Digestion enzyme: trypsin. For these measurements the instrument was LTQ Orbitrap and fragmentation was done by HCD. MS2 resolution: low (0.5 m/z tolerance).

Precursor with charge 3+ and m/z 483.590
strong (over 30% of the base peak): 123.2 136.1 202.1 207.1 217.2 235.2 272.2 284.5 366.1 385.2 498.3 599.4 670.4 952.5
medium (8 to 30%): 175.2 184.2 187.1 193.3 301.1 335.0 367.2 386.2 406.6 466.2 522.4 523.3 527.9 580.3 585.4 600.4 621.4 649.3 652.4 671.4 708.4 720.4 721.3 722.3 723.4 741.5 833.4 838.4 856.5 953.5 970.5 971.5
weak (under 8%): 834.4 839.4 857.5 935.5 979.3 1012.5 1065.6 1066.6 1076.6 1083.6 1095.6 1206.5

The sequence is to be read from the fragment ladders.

The 3+ precursor at m/z 483.590 corresponds to a neutral mass of 1447.748 Da.

Series: y; read from: C-terminus; start: water plus a proton (19.018):
y1 175.2: +156.2 = R
y2 272.2: +97.0 = P
y3 385.2: +113.0 = L/I
y4 498.3: +113.1 = L/I
y5 599.4: +101.1 = T
y6 670.4: +71.0 = A
y7 741.5: +71.1 = A
y8 856.5: +115.0 = D
y9 970.5: +114.0 = N
y10 1083.6: +113.1 = L/I
Interval from the last y ion to the full peptide (MH+): 365.2 = a gap that this step does not resolve

b ladder (N-terminus first), start = proton (1.007):
b2 235.2: +234.2 = a gap, perhaps A + Y, or F + S, or H + P, or M(+15.99) + S
b3 366.1: +130.9 = M
b 708.4: +342.3 = a gap, perhaps R + W

Putting the steps together: {234.2}MLNDAATLLPR. This is not a full sequence. Read L as L or I.

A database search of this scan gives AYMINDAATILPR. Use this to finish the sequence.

The gap of 234.2 is AY, calculated 234.100.
The peptide's calculated mass is 1447.749 Da.

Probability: 0.99
Identified fragments: immonium Y at 136.1 | y1 at 175.2 | y3(2+) at 193.3 | a2 at 207.1 | b2 at 235.2 | y2 at 272.2 | b3 at 366.1 | y3 at 385.2 | y3 isotope at 386.2 | y4 at 498.3 | b11-H2O(2+) at 580.3 | y5 at 599.4 | y5 isotope at 600.4 | y6-H2O at 652.4 | y6 at 670.4 | y6 isotope at 671.4 | b6 at 708.4 | y7-H2O at 723.4 | y7 at 741.5 | y8-H2O at 838.4 | y8 at 856.5 | y8 isotope at 857.5 | y9 at 970.5 | y9 isotope at 971.5 | y10-H2O at 1065.6 | y10-NH3 at 1066.6 | y10 at 1083.6